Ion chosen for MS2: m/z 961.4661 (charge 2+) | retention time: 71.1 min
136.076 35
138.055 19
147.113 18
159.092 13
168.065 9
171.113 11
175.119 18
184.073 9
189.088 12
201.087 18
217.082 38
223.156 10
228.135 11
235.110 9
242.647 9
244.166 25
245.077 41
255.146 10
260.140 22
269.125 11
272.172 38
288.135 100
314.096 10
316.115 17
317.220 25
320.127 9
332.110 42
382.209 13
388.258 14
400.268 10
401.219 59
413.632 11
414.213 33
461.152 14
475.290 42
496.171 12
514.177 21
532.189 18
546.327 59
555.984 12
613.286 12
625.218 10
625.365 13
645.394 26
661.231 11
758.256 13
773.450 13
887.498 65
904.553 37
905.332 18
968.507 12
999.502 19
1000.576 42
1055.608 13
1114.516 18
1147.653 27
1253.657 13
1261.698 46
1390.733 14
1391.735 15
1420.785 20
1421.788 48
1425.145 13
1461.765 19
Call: SEDEAENFINQVASAGLK
How sure: very strong
PTMs: none
Chemical formula: C81H128N22O32
Theoretical neutral mass: 1920.9065 Da
Mass error: +5.8 ppm
Share of listed intensity explained: 50%
Backbone bonds with an ion: 15 of 17
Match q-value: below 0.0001
Neutral mass: 1920.918 Da
Annotated peaks: 147.113: y1 +K; 317.220: y3 +GL; 388.258: y4 +A; 475.290: y5 +S; 546.327: y6 +A; 645.394: y7 +V; 773.450: y8 +Q; 887.498: y9 +N; 1000.576: y10 +I; 1147.653: y11 +F; 1261.698: y12 +N; 1390.733: y13 +E; 1461.765: y14 +A; 217.082: b2 +SE; 332.110: b3 +D; 461.152: b4 +E; 532.189: b5 +A; 661.231: b6 +E; 314.096: b3-H2O; 514.177: b5-H2O; 758.256: b7-NH3; 905.332: b8-NH3; 189.088: a2; 171.113: int(VA); 201.087: int(EA); 228.135: int(IN); 245.077: int(ED); 316.115: int(DEA); 1391.735: y13+i

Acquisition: The proteins were cleaved with trypsin. Fragmentation | HCD.